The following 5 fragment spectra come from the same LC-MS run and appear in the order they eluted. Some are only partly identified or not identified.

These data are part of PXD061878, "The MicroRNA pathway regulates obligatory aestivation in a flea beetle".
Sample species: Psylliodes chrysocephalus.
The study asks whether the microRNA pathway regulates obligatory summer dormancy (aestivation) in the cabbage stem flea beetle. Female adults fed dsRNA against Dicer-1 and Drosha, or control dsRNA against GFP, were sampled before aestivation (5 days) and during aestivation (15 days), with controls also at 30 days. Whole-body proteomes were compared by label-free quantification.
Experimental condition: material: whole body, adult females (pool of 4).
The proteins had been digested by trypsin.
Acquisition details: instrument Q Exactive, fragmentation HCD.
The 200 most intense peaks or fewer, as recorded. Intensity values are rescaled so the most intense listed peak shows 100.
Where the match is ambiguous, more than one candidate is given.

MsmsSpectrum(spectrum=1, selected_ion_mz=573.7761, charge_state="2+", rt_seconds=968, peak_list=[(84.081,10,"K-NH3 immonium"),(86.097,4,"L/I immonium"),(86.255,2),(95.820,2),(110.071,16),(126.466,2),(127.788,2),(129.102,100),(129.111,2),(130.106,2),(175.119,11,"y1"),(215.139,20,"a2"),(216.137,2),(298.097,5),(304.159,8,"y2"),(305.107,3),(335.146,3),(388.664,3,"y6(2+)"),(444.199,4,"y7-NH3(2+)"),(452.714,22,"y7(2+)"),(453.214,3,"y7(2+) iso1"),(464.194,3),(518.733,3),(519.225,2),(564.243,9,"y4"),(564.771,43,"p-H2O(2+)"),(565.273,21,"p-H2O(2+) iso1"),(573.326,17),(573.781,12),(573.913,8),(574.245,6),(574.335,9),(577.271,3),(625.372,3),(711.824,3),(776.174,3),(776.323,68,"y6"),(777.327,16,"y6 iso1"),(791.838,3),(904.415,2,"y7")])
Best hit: EIKPDMEER
Confidence in the match: moderate, 80%
Lower-ranked matches: none of these [very low, 20%]

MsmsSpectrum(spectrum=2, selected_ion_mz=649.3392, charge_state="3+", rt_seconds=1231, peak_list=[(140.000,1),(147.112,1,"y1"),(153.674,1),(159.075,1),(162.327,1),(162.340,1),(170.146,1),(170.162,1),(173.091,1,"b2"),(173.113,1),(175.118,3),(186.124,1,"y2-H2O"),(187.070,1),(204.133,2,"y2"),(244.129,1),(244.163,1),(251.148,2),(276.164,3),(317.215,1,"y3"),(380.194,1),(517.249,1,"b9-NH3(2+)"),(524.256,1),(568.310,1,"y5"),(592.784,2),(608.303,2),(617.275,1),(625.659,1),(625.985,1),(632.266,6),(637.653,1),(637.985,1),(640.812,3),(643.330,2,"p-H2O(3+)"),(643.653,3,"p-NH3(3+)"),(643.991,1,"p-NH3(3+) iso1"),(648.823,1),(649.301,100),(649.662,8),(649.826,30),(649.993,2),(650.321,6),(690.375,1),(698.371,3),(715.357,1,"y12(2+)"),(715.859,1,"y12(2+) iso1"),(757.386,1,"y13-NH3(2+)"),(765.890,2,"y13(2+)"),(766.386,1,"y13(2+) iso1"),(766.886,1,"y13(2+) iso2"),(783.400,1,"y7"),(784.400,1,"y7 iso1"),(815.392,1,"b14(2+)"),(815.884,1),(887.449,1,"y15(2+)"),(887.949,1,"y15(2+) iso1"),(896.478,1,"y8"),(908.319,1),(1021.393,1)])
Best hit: ATDKTFEEKLNTNHLGK
Confidence in the match: high, 95%

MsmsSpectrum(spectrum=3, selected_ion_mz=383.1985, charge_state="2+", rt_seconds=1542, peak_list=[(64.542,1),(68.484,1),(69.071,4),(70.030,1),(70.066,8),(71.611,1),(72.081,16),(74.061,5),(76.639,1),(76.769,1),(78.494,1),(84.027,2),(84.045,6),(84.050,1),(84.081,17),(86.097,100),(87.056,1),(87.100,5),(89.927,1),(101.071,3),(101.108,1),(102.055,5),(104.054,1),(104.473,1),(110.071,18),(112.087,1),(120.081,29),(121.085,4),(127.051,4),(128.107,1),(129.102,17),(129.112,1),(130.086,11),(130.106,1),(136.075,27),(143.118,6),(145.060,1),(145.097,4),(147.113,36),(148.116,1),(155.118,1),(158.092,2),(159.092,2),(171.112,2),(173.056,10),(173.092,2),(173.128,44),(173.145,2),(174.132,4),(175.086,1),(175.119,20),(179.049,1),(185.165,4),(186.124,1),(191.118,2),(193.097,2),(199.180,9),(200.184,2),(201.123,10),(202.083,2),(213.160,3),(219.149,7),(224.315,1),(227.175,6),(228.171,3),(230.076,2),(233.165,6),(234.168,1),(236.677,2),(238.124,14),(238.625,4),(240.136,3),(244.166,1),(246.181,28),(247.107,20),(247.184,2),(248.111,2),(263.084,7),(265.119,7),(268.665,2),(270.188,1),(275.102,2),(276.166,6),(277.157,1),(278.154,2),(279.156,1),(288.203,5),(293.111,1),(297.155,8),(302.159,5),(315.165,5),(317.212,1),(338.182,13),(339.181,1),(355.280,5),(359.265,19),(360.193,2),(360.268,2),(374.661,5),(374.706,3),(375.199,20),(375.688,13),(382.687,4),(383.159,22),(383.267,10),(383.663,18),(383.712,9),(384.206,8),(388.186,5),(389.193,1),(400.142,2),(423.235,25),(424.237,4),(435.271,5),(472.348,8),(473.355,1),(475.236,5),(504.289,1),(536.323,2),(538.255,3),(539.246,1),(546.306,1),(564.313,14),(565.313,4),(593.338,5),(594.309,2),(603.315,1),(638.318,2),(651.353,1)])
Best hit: none found

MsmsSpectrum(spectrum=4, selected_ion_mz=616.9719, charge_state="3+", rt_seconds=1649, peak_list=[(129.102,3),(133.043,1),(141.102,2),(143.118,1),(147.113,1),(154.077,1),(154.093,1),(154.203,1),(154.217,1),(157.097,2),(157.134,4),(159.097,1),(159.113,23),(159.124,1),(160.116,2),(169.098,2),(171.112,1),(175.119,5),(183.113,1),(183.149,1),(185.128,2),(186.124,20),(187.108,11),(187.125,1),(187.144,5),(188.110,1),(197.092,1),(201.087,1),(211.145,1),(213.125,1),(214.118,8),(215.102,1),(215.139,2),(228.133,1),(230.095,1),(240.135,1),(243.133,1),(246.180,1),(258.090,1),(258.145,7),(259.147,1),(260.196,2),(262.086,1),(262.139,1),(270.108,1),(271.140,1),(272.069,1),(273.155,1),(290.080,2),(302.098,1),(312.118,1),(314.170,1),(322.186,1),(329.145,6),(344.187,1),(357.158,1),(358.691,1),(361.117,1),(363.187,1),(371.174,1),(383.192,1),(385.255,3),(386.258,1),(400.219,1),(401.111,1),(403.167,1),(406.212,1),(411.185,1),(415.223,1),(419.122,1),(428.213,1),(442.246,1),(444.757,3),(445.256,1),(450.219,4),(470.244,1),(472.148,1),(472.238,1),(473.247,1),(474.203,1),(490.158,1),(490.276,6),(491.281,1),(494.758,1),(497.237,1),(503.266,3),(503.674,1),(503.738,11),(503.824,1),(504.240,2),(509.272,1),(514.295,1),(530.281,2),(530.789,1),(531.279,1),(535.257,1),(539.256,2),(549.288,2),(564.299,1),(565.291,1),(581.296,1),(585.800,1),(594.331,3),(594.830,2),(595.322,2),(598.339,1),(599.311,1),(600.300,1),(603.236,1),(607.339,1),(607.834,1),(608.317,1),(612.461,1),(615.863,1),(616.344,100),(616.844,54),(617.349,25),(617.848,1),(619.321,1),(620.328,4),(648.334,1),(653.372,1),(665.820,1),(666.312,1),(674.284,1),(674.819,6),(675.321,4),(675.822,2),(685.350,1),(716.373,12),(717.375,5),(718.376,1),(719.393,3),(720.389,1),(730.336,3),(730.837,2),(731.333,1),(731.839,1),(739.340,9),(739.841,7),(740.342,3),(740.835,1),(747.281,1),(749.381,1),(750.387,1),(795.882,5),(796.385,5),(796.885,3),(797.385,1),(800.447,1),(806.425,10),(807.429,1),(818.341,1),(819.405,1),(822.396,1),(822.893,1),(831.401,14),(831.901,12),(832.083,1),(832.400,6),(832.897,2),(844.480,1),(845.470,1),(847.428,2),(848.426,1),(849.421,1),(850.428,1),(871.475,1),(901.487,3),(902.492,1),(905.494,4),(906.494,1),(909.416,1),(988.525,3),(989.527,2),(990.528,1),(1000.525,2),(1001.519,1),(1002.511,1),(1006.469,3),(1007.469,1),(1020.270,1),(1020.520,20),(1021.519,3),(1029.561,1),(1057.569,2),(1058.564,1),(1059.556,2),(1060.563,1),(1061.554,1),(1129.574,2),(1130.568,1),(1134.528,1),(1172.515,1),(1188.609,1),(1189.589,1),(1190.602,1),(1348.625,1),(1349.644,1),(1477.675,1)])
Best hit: no peptide assigned
Some peaks fit a peptide that may have been co-isolated: NVDVSVAVSTDK, charge 2, m/z 617.32; its peaks: y1 (147.113), b2 (214.118), y2 (262.139), b3 (329.145), y3 (363.187), b4 (428.213), y4 (450.219), y5 (549.288), y6 (620.328), b7 (685.350), y7 (719.393), y8 (806.425), y9 (905.494), y10 (1020.520)

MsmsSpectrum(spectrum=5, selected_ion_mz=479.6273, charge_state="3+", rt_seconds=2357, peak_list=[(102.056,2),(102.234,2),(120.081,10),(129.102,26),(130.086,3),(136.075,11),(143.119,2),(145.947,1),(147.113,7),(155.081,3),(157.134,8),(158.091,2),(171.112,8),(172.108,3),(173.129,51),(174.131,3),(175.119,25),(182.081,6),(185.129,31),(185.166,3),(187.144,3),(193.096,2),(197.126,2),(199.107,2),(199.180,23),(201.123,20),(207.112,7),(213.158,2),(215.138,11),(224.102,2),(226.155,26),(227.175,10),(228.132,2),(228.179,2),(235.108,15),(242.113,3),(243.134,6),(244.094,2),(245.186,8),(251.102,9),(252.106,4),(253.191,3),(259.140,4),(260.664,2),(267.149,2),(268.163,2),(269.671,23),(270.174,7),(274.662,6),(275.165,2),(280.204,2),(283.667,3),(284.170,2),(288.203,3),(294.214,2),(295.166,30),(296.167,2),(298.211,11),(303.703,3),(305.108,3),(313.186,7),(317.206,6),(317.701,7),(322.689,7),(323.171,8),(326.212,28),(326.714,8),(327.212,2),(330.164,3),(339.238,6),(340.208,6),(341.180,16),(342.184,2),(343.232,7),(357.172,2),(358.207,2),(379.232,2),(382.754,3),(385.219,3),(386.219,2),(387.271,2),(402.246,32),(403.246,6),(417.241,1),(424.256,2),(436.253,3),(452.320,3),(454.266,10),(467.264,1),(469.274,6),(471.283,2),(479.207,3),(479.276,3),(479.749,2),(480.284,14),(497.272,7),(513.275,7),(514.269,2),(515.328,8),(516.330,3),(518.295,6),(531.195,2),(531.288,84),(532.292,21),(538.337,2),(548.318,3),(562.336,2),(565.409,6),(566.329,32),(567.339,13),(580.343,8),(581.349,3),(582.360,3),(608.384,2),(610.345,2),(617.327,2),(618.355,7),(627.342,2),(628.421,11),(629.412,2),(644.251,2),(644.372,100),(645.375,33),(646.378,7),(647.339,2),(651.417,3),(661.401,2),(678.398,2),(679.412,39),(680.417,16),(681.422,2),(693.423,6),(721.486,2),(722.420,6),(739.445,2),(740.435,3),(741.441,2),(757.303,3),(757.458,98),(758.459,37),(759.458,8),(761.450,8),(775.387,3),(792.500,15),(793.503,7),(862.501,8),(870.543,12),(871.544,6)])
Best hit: no reliable match
Some peaks fit a peptide that may have been co-isolated: KPLIIVGAETLER, charge 3, m/z 480.29; its peaks: y1 (175.119), b2 (226.155), b3 (339.238), b4 (452.320), y4 (518.295), b5 (565.409), y5 (647.339)